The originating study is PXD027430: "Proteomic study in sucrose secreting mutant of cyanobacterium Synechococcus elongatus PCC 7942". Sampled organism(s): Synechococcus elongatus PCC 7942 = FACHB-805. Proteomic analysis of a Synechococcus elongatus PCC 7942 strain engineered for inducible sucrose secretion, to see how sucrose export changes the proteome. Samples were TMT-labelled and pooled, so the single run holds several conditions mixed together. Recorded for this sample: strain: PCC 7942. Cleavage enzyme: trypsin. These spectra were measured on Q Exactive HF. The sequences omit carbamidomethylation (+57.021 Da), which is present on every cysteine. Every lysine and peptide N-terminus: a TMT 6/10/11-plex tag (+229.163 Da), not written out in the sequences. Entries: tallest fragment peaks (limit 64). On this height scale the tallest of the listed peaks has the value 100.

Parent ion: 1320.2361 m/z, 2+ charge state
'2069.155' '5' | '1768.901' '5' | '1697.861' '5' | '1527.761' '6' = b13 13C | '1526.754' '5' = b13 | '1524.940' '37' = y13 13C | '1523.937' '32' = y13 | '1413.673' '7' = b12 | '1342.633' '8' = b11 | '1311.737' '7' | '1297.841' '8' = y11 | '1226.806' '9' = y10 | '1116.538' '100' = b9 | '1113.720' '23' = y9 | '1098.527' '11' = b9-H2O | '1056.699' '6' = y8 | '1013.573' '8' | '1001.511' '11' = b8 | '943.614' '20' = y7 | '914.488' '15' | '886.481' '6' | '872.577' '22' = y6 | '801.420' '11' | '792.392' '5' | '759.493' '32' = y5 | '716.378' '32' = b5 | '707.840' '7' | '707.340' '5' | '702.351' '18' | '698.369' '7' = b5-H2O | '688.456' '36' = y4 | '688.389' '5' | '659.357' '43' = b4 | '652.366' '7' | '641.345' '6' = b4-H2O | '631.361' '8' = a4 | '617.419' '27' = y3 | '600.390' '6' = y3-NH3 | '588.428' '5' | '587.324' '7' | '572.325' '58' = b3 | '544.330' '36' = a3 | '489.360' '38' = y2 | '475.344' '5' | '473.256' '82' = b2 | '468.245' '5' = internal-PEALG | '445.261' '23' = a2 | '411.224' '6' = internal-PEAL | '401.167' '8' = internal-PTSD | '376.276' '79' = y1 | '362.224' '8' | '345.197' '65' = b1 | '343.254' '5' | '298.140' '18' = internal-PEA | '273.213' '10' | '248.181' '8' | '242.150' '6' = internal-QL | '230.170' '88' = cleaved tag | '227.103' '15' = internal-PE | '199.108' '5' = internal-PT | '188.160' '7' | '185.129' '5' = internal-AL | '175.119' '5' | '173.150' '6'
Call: DQVSGPTSDPEALGLALAAQLK, 99%
Modifications: only the fixed ones
Theoretical neutral mass: 2638.4583 Da
Backbone bonds with an ion: 18 of 21
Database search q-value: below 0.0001